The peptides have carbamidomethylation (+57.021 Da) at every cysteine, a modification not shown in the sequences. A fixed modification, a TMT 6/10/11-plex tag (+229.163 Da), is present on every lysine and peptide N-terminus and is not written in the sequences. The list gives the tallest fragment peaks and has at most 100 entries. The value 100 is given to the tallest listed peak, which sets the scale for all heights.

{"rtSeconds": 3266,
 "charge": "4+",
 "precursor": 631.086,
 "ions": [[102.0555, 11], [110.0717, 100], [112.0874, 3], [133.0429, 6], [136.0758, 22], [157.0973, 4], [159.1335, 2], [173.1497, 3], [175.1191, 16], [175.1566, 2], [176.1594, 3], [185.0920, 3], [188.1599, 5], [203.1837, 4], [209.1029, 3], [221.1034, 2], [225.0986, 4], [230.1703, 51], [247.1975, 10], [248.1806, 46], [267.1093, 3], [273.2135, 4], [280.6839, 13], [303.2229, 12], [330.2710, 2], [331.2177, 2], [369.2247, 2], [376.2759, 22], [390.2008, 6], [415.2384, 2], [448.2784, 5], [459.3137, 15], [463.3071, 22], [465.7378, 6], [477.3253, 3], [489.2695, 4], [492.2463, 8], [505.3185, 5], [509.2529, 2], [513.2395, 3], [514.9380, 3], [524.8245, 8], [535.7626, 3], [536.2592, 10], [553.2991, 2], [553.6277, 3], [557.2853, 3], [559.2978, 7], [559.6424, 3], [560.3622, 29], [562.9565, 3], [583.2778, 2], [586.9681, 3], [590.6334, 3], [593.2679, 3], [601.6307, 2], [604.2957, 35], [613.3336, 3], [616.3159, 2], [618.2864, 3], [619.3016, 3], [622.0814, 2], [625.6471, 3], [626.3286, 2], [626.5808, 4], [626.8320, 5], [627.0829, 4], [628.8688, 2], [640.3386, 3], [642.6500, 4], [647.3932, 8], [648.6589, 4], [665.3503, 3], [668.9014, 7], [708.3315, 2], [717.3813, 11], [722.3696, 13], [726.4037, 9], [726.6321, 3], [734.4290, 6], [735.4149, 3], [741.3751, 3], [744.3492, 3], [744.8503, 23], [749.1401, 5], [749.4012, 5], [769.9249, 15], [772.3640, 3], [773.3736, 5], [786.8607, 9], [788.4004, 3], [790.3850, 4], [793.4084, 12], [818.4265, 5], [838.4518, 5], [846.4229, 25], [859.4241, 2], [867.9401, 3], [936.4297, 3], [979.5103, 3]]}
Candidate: CVDLEHSDKGSTSSPSK (prob. 99%)
Cleavages seen: 15 of 16
Protein: Complement component C9 (C9, Q3MHN2)
Location: 252-268
Protein's organism: Bos taurus
Precursor neutral mass: 2520.315 Da
Order taken from the database: G10-S11
Annotated peaks: 102.0555 [Imm-E], 110.0717 [Imm-H], 133.0429 [Imm-C(cam)], 157.0973 [int. SP-CO], 185.0920 [int. SP], 225.0986 [int. HS], 230.1703 [whole tag], 267.1093 [int. EH], 280.6839 [y3 2+], 376.2759 [y1], 390.2008 [b1], 463.3071 [y2], 489.2695 [b2], 492.2463 [b6 2+], 514.9380 [b9 3+], 535.7626 [b7 2+], 560.3622 [y3], 562.9565 [b11 3+], 593.2679 [b8 2+], 604.2957 [b3], 625.6471 [b13 3+], 626.5808 [precursor-H2O 4+], 626.8320 [precursor-NH3 4+], 627.0829 [precursor-NH3 4+ 13C], 647.3932 [y4], 668.9014 [y9 2+], 717.3813 [b4], 726.4037 [y10 2+], 734.4290 [y5], 769.9249 [y11 2+], 818.4265 [a5], 838.4518 [y12 2+], 846.4229 [b5]

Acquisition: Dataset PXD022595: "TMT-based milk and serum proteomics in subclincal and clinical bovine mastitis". Organism of origin: Bos taurus. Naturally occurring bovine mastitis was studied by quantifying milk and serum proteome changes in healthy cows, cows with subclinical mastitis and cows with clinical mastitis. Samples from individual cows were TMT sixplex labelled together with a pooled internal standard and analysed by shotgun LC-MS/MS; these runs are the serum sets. Experimental condition: material: serum. Enzymatic digestion was performed using trypsin. Acquisition instrument: Q Exactive.